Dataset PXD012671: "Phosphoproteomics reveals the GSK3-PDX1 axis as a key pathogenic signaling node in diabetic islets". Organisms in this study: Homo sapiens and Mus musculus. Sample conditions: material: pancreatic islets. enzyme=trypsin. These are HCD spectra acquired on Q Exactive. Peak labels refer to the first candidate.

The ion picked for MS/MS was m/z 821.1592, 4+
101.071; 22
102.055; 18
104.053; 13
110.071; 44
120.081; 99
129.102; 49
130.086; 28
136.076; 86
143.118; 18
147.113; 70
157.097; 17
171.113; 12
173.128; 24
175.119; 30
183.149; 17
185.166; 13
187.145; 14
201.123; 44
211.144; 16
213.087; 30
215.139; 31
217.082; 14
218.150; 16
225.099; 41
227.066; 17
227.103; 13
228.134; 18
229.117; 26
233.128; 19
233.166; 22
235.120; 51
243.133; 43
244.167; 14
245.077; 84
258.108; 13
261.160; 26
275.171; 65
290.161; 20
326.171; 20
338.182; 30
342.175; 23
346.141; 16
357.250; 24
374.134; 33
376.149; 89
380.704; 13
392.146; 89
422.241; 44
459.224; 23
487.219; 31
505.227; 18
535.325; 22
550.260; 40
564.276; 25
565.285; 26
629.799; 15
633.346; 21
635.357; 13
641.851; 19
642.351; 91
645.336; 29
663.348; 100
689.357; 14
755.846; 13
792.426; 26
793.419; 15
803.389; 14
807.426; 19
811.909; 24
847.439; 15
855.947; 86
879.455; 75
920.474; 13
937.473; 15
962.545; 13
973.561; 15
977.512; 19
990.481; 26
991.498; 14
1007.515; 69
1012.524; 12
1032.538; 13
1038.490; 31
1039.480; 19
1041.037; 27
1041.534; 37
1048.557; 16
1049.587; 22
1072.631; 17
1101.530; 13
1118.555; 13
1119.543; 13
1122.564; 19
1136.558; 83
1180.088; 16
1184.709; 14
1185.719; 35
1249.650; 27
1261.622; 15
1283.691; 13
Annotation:
ion	m/z
imm Q	101.07
imm E	102.06
imm M	104.05
imm H	110.07
y1-H2O	129.10
y1-NH3	130.09
imm Y	136.08
y1	147.11
b2	225.10
internal-LPD	326.17
b3	338.18
internal-PYD	376.15
b7(2+)	380.70
b5	550.26
y4	565.29
b11(2+)	629.80
a6	635.36
b6-H2O	645.34
b6	663.35
y13(2+)	807.43
y14-NH3(2+)	847.44
y14(2+)	855.95
y15(2+)	920.47
y7	937.47
y17(2+)	1012.52
y8-H2O	1032.54
b9	1038.49
y18(2+)	1041.04
y18(2+) M+1	1041.53
y19(2+)	1122.56
y20(2+)	1180.09
y10	1249.65
y21(2+)	1261.62
Match: HSLPDLPYDYGALEPHINAQIMQLH(cam)HSK, probability 35%; HSLPDLPYDYGALEPHINAQIMQLHH(cam)SK, probability 35%; none of these, probability 30%
The site of the modification is ambiguous.
Measured neutral mass: 3280.608 Da